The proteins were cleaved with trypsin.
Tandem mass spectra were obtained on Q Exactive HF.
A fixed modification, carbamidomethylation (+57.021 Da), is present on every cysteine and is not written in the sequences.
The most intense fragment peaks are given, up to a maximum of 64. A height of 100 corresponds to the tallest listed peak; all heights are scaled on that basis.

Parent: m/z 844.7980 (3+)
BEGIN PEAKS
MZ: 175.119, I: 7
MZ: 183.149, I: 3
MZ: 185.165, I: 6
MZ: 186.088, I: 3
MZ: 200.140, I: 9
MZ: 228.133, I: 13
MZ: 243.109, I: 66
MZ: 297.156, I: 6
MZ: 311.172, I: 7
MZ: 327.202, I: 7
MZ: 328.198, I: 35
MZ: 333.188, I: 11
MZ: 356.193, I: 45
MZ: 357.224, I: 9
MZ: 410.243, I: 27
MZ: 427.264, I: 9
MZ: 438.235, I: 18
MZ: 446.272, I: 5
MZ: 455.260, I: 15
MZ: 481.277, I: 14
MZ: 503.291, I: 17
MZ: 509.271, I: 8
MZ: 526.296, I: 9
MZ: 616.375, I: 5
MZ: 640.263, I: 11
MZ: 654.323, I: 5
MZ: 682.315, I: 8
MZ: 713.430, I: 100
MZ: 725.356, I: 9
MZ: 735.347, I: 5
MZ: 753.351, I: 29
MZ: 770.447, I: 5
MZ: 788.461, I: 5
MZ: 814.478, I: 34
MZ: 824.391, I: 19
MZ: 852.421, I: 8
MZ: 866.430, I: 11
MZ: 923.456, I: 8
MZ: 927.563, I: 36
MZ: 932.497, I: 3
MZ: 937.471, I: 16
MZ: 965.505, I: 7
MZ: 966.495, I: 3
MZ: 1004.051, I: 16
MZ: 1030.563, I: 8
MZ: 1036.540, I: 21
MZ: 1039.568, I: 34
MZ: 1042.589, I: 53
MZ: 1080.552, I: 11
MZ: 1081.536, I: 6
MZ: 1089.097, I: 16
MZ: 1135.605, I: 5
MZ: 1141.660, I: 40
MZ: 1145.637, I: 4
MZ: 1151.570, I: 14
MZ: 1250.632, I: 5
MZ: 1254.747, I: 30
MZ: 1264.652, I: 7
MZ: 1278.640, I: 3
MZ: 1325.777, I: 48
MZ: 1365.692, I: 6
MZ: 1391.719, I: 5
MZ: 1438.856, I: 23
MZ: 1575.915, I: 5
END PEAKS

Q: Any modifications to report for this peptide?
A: Nope.

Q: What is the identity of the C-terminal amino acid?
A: Arginine, written R.

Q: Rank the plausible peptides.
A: GANLVAGGTDTHLALVDLTPLGITGR (99%)

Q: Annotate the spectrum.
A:
175.12  y1
333.19  y3
446.27  y4
503.29  y5
616.38  y6
713.43  y7
357.22  y7++
814.48  y8
927.56  y9
1042.59  y10
1141.66  y11
1254.75  y12
1325.78  y13
1438.86  y14
1575.92  y15
788.46  y15++
1004.05  y20++
1039.57  y21++
1089.10  y22++
1145.64  y23++
243.11  b3
356.19  b4
455.26  b5
526.30  b6
1278.64  b14
1391.72  b15
1030.56  y21-H2O++
438.24  b5-NH3
509.27  b6-NH3
328.20  a4
427.26  a5
186.09  internal AN
200.14  internal NL-CO
228.13  internal NL
327.20  internal NLV

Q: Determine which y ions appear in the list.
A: y1, y3, y4, y5, y6, y7, y8, y9, y10, y11, y12, y13, y14, y15, y20, y21, y22 and y23.

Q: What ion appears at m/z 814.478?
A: m/z 814.478 is labelled y8, which refers to the last 8 residues (TPLGITGR), charge 1+.

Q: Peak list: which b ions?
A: b3, b4, b5, b6, b14 and b15.

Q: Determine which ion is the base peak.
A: Ion: y7. m/z: 713.430. Corresponds to the last 7 residues (PLGITGR), charge 1+.